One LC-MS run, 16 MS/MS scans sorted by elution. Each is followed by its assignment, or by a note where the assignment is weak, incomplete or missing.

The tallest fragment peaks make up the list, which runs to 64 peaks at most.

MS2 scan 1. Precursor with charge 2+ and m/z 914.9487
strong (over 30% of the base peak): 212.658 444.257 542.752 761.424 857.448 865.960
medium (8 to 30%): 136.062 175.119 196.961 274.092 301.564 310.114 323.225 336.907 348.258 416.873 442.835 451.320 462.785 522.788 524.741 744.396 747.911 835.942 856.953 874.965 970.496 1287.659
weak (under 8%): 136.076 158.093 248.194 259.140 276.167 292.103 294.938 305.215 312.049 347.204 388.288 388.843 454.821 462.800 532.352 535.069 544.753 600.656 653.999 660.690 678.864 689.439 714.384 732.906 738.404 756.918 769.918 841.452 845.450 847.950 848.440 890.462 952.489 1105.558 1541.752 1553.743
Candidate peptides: {"[+304.2071]-ARNDESQLS[+79.9663]PATR": "very strong"}
Annotation:
- parent-H3PO4++, 865.960
- b4, 761.424
- y4, 444.257
- y1, 175.119
- y9-H3PO4, 970.496
- a1, 348.258
- b9-H3PO4, 1287.659
- b4-NH3, 744.396
- cleaved tag, 305.215
- y8-H3PO4, 841.452
- y2-NH3, 259.140
- b11, 1553.743
- y1-NH3, 158.093
- b5, 890.462
- b7, 1105.558
- b2, 532.352
- y2, 276.167
- y3, 347.204

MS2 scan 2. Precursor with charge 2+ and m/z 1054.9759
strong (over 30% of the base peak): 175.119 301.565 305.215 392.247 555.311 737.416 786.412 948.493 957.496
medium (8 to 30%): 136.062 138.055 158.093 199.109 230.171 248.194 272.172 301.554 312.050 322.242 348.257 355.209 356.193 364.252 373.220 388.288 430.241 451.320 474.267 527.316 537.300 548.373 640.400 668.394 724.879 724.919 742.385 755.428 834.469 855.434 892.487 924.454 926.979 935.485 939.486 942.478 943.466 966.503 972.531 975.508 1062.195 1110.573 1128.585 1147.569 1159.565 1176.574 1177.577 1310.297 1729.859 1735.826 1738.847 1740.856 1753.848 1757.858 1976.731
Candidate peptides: {"[+304.2071]-SYIS[+79.9663]PHSS[+79.9663]PSQTPTR": "strong"}
Annotation:
- y7, 786.412
- b1, 392.247
- b4-H3PO4, 737.416
- b2, 555.311
- y1, 175.119
- cleaved tag, 305.215
- y3, 373.220
- b3, 668.394
- a2, 527.316
- a3, 640.400
- y3-NH3, 356.193
- y4, 474.267
- b5-H3PO4, 834.469
- y8-H3PO4, 855.434
- y11-H3PO4, 1176.574
- y1-NH3, 158.093
- a1, 364.252
- y3-H2O, 355.209
- b2-H2O, 537.300

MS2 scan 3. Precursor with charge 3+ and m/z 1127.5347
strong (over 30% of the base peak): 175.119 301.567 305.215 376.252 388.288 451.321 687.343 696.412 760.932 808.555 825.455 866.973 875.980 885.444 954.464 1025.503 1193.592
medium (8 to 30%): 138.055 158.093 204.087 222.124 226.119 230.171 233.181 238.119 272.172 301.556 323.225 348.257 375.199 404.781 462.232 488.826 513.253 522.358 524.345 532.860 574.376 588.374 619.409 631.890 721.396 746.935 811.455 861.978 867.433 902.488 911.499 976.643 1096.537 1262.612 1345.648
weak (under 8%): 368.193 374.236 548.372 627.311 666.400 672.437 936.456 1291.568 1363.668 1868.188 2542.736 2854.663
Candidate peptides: {"[+304.2071]-AK[+304.2071]PAAQSEEETATS[+79.9663]PAAS[+79.9663]PTPQSAER": "moderate", "[+304.2071]-AK[+304.2071]PAAQSEEET[+79.9663]ATSPAAS[+79.9663]PTPQSAER": "very weak", "[+304.2071]-AK[+304.2071]PAAQSEEETAT[+79.9663]SPAAS[+79.9663]PTPQSAER": "very weak"}
Annotation, assuming the first:
- y8, 885.444
- y6, 687.343
- y12-H3PO4, 1193.592
- b2, 808.555
- b10++, 825.455
- cleaved tag, 305.215
- y1, 175.119
- b8++, 696.412
- y10-H3PO4, 1025.503
- b11-H2O++, 866.973
- b9++, 760.932
- b1, 376.252
- y9-H3PO4, 954.464
- b11++, 875.980
- b6++, 588.374
- a1, 348.257
- b4++, 488.826
- b7++, 631.890
- y4, 462.232
- y8-H2O, 867.433
- y11-H3PO4, 1096.537
- b5++, 524.345
- b12++, 911.499
- b12-H2O++, 902.488
- b2++, 404.781
- b4, 976.643
- int. PQ, 226.119
- y10-H3PO4++, 513.253
- y3, 375.199
- y1-NH3, 158.093
- y12, 1291.568
- int. PAAQ, 368.193
- int. K[+304.2071]PAA, 672.437

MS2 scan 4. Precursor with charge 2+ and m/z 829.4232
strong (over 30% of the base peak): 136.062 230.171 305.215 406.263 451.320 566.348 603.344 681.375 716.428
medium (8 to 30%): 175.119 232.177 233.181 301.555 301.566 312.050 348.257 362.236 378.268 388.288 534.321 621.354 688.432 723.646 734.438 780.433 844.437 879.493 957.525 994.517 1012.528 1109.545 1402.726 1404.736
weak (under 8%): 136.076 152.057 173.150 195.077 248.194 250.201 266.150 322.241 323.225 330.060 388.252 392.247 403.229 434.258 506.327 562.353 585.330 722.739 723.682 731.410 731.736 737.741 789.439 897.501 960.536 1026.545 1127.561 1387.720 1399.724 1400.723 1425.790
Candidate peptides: {"[+304.2071]-TQS[+79.9663]IYDDK[+304.2071]": "very strong"}
Annotation:
- y1, 451.320
- y2, 566.348
- cleaved tag, 305.215
- y3, 681.375
- b1, 406.263
- b3-H3PO4, 603.344
- b4-H3PO4, 716.428
- parent-H3PO4++, 780.433
- b6-H3PO4, 994.517
- y4, 844.437
- b2, 534.321
- b5-H3PO4, 879.493
- a1, 378.268
- y5, 957.525
- b7-H3PO4, 1109.545
- Y immonium, 136.076
- a2, 506.327
- y6-H3PO4, 1026.545

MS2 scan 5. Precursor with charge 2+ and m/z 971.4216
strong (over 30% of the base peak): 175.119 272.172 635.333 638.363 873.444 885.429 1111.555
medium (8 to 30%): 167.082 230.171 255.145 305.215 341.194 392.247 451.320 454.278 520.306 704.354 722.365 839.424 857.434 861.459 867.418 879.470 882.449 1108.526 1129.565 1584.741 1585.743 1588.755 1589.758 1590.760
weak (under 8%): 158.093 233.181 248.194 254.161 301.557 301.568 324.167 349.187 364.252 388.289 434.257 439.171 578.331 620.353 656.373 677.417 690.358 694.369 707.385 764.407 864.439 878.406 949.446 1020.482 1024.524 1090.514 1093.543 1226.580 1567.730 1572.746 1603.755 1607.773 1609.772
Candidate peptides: {"[+304.2071]-SQDSYPGS[+79.9663]PSLS[+79.9663]PR": "very strong"}
Annotation:
- y2, 272.172
- y6-H3PO4, 638.363
- b3, 635.333
- b5, 885.429
- y1, 175.119
- a5, 857.434
- b4, 722.365
- y3-H3PO4, 341.194
- b1, 392.247
- b5-H2O, 867.418
- cleaved tag, 305.215
- y4-H3PO4, 454.278
- b8-H3PO4, 1108.526
- y2-NH3, 255.145
- b2, 520.306
- b4-H2O, 704.354
- y1-NH3, 158.093
- y2-H2O, 254.161
- a1, 364.252
- a4, 694.369
- y3, 439.171

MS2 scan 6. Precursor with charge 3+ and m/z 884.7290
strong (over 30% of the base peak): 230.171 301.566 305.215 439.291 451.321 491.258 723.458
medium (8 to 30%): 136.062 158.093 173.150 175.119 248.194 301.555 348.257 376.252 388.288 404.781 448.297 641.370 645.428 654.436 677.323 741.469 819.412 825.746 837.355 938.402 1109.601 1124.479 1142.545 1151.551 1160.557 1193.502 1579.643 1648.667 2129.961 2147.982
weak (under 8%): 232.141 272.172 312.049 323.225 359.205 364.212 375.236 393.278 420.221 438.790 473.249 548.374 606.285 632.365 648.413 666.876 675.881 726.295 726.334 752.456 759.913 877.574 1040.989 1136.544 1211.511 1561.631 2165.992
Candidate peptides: {"[+304.2071]-AK[+304.2071]S[+79.9663]PSSDS[+79.9663]WTC[+57.0215]ADASTGR": "strong", "[+304.2071]-AK[+304.2071]S[+79.9663]PSS[+79.9663]DSWTC[+57.0215]ADASTGR": "very weak", "[+304.2071]-AK[+304.2071]S[+79.9663]PS[+79.9663]SDSWTC[+57.0215]ADASTGR": "very weak"}
Annotation, assuming the first:
- y5, 491.258
- b3-H3PO4++, 439.291
- cleaved tag, 305.215
- y11-H3PO4, 1193.502
- b1, 376.252
- a1, 348.257
- y1, 175.119
- y9, 938.402
- y15-H3PO4, 1579.643
- y10, 1124.479
- y8, 837.355
- y1-NH3, 158.093
- b2++, 404.781
- y7, 677.323
- y4, 420.221
- b7-H3PO4++, 632.365
- y2, 232.141
- y6, 606.285
- b3-H3PO4, 877.574
- y5-H2O, 473.249

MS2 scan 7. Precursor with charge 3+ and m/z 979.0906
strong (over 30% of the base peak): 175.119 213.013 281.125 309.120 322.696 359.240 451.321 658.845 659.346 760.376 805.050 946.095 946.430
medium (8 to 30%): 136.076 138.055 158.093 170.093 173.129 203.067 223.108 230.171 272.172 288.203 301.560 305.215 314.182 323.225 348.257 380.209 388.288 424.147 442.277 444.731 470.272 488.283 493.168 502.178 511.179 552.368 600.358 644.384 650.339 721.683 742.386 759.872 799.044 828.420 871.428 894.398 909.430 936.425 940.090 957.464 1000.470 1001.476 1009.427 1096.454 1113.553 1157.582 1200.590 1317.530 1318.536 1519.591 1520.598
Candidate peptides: {"[+42.0106]-AGS[+79.9663]ADSYTSRPSDSDVSLEEDREAIR": "weak", "[+42.0106]-AGSADS[+79.9663]YTSRPSDSDVSLEEDREAIR": "very weak", "[+42.0106]-AGSADSYTS[+79.9663]RPSDSDVSLEEDREAIR": "very weak", "[+42.0106]-AGSADSYT[+79.9663]SRPSDSDVSLEEDREAIR": "very weak"}
Annotation, assuming the first:
- parent-H3PO4+++, 946.430
- y1, 175.119
- y5++, 322.696
- y11++ isotope, 659.346
- y11++, 658.845
- y3, 359.240
- y13++, 759.872
- y1-NH3, 158.093
- y4, 488.283
- y6++, 380.209
- y16++, 909.430
- y8-NH3 isotope, 1001.476
- y5, 644.384
- y7++, 444.731
- y2, 288.203
- int. PSDSD, 502.178
- y8-NH3, 1000.470
- y7-NH3, 871.428
- y5-NH3++, 314.182
- Y immonium, 136.076
- y10-NH3, 1200.590
- y9-NH3, 1113.553
- y4-H2O, 470.272
- y6-NH3, 742.386

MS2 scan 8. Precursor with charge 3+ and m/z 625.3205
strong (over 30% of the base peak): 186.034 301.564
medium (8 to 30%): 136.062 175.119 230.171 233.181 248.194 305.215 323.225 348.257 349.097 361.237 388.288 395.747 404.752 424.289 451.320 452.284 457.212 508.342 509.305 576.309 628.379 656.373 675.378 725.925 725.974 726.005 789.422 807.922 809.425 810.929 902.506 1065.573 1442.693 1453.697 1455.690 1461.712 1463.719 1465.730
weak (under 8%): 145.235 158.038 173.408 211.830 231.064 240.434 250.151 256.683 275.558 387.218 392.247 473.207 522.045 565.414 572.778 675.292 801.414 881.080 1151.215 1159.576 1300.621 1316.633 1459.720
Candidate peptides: {"[+304.2071]-FGFSQDS[+79.9663]GRGK[+304.2071]": "moderate", "[+304.2071]-FGFS[+79.9663]QDSGRGK[+304.2071]": "very weak"}
Annotation, assuming the first:
- y1, 451.320
- cleaved tag, 305.215
- y2, 508.342
- b1, 452.284
- y4++, 361.237
- a3, 628.379
- b3, 656.373
- b2, 509.305
- y5-H3PO4++, 395.747
- a1, 424.289
- b9-NH3++, 675.292

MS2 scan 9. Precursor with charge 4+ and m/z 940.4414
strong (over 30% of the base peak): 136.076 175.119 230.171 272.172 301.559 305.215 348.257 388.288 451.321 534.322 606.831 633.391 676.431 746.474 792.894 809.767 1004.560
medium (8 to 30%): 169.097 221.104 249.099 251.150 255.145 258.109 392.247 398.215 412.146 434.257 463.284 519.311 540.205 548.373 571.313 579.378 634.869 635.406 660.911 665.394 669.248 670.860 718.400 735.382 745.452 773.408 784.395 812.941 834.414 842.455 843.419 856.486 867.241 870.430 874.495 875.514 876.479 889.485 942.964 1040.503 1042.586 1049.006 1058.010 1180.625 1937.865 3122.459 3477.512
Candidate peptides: {"[+304.2071]-SAAVLEEHAQEDTAQETHLSS[+79.9663]PAES[+79.9663]PQK[+304.2071]": "weak", "[+304.2071]-SAAVLEEHAQEDTAQETHLS[+79.9663]SPAES[+79.9663]PQK[+304.2071]": "very weak", "[+304.2071]-SAAVLEEHAQEDT[+79.9663]AQETHLSSPAES[+79.9663]PQK[+304.2071]": "very weak", "[+304.2071]-SAAVLEEHAQEDTAQET[+79.9663]HLSSPAES[+79.9663]PQK[+304.2071]": "very weak"}
Annotation, assuming the first:
- y1, 451.321
- b4, 633.391
- y3, 676.431
- b7, 1004.560
- b3, 534.322
- cleaved tag, 305.215
- b5, 746.474
- b12++, 792.894
- b9++, 606.831
- b8++, 571.313
- y7-H3PO4, 1042.586
- b6, 875.514
- b10++, 670.860
- b2, 463.284
- b17-H2O++, 1049.006
- b11++, 735.382
- y5-H3PO4, 874.495
- b14-NH3++, 870.430
- int. QE, 258.109
- b17++, 1058.010
- int. PA, 169.097
- y2, 579.378
- b1, 392.247
- y4-H3PO4, 745.452
- b15++, 942.964
- b13-H2O++, 834.414
- int. HL, 251.150

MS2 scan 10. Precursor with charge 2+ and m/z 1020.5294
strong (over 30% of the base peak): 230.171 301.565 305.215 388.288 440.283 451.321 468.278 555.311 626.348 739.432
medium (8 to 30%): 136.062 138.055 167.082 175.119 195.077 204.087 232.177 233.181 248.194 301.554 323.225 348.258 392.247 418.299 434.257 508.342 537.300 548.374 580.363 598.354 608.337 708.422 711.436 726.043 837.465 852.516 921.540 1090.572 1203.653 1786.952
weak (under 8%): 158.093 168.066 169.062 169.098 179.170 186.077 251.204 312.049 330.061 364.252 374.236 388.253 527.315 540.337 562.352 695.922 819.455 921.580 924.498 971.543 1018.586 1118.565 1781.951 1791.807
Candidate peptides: {"[+304.2071]-YSALLS[+79.9663]PSEQEK[+304.2071]": "very strong"}
Annotation:
- y1, 451.321
- b3, 626.348
- b4, 739.432
- cleaved tag, 305.215
- b1, 468.278
- b2, 555.311
- a1, 440.283
- b6-H3PO4, 921.540
- y3, 708.422
- a4, 711.436
- b3-H2O, 608.337
- y2, 580.363
- b5, 852.516
- a3, 598.354
- y8-H3PO4, 1203.653
- y7-H3PO4, 1090.572
- y4, 837.465
- b2-H2O, 537.300
- y5, 924.498
- a2, 527.315
- parent-H3PO4++, 971.543
- b7-H3PO4, 1018.586
- y2-H2O, 562.352
- y4-H2O, 819.455

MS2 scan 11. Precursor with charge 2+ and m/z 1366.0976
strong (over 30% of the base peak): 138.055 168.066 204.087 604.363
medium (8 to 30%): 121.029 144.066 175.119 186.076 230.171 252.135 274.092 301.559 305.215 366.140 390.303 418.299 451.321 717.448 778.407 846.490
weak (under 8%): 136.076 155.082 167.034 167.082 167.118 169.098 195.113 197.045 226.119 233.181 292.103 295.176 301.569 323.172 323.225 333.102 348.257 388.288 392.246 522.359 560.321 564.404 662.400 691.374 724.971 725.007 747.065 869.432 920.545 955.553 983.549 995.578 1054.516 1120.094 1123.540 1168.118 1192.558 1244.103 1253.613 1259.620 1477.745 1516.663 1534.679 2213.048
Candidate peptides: {"[+304.2071]-LADLEHSSGES[+79.9663]S[+79.9663]FESTGTGLSR": "very weak", "[+304.2071]-LADLEHSS[+79.9663]GESS[+79.9663]FESTGTGLSR": "very weak", "[+304.2071]-LADLEHS[+79.9663]SGESS[+79.9663]FESTGTGLSR": "very weak"}
Annotation, assuming the first:
- b3, 604.363
- b5, 846.490
- b1, 418.299
- y8, 778.407
- y1, 175.119
- cleaved tag, 305.215
- a1, 390.303
- b4, 717.448
- b6, 983.549
- a6, 955.553
- y10, 1054.516
- y7, 691.374
- y11-H3PO4, 1123.540

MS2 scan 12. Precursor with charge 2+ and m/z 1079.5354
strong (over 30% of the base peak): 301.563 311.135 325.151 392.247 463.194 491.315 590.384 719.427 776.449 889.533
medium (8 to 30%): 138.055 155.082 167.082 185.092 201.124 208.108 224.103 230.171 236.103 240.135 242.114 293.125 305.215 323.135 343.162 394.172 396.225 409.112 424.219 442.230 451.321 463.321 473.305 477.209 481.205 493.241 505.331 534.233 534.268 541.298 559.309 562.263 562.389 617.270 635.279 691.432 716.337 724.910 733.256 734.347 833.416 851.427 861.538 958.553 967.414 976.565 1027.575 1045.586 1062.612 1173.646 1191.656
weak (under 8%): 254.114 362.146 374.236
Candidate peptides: {"[+304.2071]-SVVEGISSQPGSS[+79.9663]PSGTVV": "strong", "[+304.2071]-SVVEGISSQPGS[+79.9663]SPSGTVV": "very weak"}
Annotation, assuming the first:
- b5, 776.449
- b1, 392.247
- b4, 719.427
- b3, 590.384
- b2, 491.315
- b6, 889.533
- b7, 976.565
- a6, 861.538
- b9, 1191.656
- cleaved tag, 305.215
- y6, 559.309
- b9-H2O, 1173.646
- b2-H2O, 473.305
- b8-H2O, 1045.586
- a2, 463.321
- b7-H2O, 958.553
- int. PGS-H2O, 224.103
- int. PGS, 242.114
- int. PG, 155.082
- int. PS, 185.092
- a3, 562.389
- y6-H2O, 541.298
- int. PS-H2O, 167.082
- int. PSGTV, 442.230
- int. PGSS[+79.9663], 409.112
- int. PSGT, 343.162
- a4, 691.432
- int. IS, 201.124
- y10, 967.414

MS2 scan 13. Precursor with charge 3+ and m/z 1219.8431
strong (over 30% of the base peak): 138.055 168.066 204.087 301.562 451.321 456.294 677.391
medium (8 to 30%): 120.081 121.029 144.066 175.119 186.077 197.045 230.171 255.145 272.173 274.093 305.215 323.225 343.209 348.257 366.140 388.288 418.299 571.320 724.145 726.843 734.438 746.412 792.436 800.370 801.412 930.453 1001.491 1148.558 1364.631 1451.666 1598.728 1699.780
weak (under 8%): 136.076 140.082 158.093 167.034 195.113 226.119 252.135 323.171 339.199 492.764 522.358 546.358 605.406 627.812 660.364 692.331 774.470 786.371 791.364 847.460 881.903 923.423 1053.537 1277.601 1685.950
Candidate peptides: {"[+304.2071]-RTDS[+79.9663]THS[+79.9663]SNESEYTFSSEFAETEDIAPR": "very weak", "[+304.2071]-RTDS[+79.9663]THSS[+79.9663]NESEYTFSSEFAETEDIAPR": "very weak", "[+304.2071]-RTDS[+79.9663]THSSNES[+79.9663]EYTFSSEFAETEDIAPR": "very weak", "[+304.2071]-RTDS[+79.9663]THSSNESEY[+79.9663]TFSSEFAETEDIAPR": "very weak"}
Annotation, assuming the first:
- y4, 456.294
- b3, 677.391
- y13, 1451.666
- y2-NH3, 255.145
- y3, 343.209
- y2, 272.173
- y1, 175.119
- y9, 1001.491
- y7, 801.412
- b4-H3PO4, 746.412
- cleaved tag, 305.215
- y12, 1364.631
- F immonium, 120.081
- y5, 571.320
- y10, 1148.558
- y8, 930.453
- y15, 1699.780
- y14, 1598.728
- b3-NH3, 660.364
- b3++, 339.199
- Y immonium, 136.076
- y11, 1277.601
- b5-H3PO4, 847.460
- b6-H3PO4++, 492.764
- y1-NH3, 158.093
- y14-NH3++, 791.364

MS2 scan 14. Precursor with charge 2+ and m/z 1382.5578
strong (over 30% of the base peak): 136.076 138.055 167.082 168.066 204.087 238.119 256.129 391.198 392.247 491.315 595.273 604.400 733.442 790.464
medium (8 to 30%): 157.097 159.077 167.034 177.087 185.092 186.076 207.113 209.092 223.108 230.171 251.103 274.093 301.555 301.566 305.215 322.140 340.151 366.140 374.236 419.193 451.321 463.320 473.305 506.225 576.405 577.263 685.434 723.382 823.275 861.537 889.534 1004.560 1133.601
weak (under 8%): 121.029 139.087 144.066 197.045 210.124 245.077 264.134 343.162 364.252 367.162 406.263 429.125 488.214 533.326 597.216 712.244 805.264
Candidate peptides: {"[+304.2071]-SVIEGVDEDS[+79.9663]DLS[+79.9663]DDEPSAYSA": "strong"}
Annotation:
- int. PSA-H2O, 238.119
- int. PSA, 256.129
- b2, 491.315
- b1, 392.247
- b3, 604.400
- Y immonium, 136.076
- b5, 790.464
- b4, 733.442
- y6, 595.273
- b6, 889.534
- b7, 1004.560
- int. PSAY, 419.193
- b2-H2O, 473.305
- a2, 463.320
- cleaved tag, 305.215
- y3-H2O, 322.140
- y2, 177.087
- int. PSAYS, 506.225
- a6, 861.537
- y2-H2O, 159.077
- y3, 340.151
- a3, 576.405
- y6-H2O, 577.263
- b8, 1133.601
- a1, 364.252

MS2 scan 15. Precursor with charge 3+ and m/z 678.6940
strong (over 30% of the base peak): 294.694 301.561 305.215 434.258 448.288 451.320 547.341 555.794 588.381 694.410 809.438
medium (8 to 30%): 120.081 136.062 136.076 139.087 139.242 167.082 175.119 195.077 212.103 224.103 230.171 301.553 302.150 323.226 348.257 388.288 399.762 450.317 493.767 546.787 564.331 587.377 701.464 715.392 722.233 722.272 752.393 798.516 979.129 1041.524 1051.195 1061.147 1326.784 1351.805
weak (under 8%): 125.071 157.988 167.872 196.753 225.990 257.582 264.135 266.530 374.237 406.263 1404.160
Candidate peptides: {"[+304.2071]-ELFDYS[+79.9663]PPLHK[+304.2071]": "very strong"}
Annotation:
- y1, 451.320
- b4, 809.438
- b1, 434.258
- y2, 588.381
- cleaved tag, 305.215
- y2++, 294.694
- b2, 547.341
- b3, 694.410
- y5++, 448.288
- F immonium, 120.081
- Y immonium, 136.076
- y4, 798.516
- y7-H3PO4++, 564.331
- b6-H3PO4, 1041.524
- y3, 701.464
- y4++, 399.762
- a1, 406.263

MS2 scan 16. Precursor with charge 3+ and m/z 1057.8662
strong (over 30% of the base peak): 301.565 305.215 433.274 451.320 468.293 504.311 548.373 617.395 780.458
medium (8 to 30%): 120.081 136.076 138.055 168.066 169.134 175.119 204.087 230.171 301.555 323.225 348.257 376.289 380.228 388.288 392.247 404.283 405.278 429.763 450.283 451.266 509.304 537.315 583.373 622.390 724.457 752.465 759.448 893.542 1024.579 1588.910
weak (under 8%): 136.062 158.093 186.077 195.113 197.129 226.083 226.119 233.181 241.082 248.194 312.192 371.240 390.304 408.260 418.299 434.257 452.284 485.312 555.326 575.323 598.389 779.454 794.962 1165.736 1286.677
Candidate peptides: {"[+304.2071]-QALYLMFDTPQES[+79.9663]PVK[+304.2071]S[+79.9663]PPVR": "strong", "[+304.2071]-QALYLMFDT[+79.9663]PQESPVK[+304.2071]S[+79.9663]PPVR": "very weak"}
Annotation, assuming the first:
- y4, 468.293
- b3, 617.395
- b4, 780.458
- b2, 504.311
- b1, 433.274
- cleaved tag, 305.215
- b5, 893.542
- y1, 175.119
- Y immonium, 136.076
- F immonium, 120.081
- y5-H3PO4, 537.315
- y8-H3PO4++, 583.373
- int. PV-CO, 169.134
- y4-H2O, 450.283
- a4, 752.465
- y4-NH3, 451.266
- b6, 1024.579
- a1, 405.278
- y6-H3PO4++, 485.312
- y7-NH3++, 575.323
- int. PQ, 226.119
- y8-H3PO4, 1165.736
- b8, 1286.677
- int. PP, 195.113
- y3, 371.240
- y1-NH3, 158.093
- int. PV, 197.129

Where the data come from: The analysed material came from Mus musculus. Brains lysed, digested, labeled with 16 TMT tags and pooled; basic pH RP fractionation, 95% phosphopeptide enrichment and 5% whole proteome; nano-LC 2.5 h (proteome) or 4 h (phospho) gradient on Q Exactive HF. The sample: material: brain. The protease used was trypsin. Acquired on Q Exactive HF with HCD.